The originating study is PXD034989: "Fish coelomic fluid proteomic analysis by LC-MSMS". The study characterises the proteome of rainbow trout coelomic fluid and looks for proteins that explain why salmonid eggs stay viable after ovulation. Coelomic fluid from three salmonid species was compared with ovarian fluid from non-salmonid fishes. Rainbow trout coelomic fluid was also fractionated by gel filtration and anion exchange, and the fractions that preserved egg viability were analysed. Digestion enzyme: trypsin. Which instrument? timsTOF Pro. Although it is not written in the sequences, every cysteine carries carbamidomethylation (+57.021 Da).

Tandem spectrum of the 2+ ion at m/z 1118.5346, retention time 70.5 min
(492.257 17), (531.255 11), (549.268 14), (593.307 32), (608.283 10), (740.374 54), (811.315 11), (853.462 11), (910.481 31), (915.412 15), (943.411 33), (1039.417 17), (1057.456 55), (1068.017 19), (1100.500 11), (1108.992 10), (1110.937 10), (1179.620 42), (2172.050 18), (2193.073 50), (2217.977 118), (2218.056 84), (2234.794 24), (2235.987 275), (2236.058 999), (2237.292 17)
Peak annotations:
* 492.257 = y4
* 593.307 = y5
* 740.374 = y6
* 853.462 = y7
* 910.481 = y8
* 1179.620 = y11
* 549.268 = b5
* 943.411 = b9
* 1057.456 = b10
* 531.255 = b5-H2O
* 2236.058 = p
Interpretation: VFSNTGSSYNPATGIFTAM[Oxidation]VR
Match confidence: fairly confident
Competing matches: none
Mods: oxidation on M19 | Calculated monoisotopic mass: 2235.0630 Da | Precursor mass error: -3.7 ppm | Backbone bonds with an ion: 8 of 20 | Stretches of unproven order: V1-T5, G6-Y9, P11-T13, A18-R21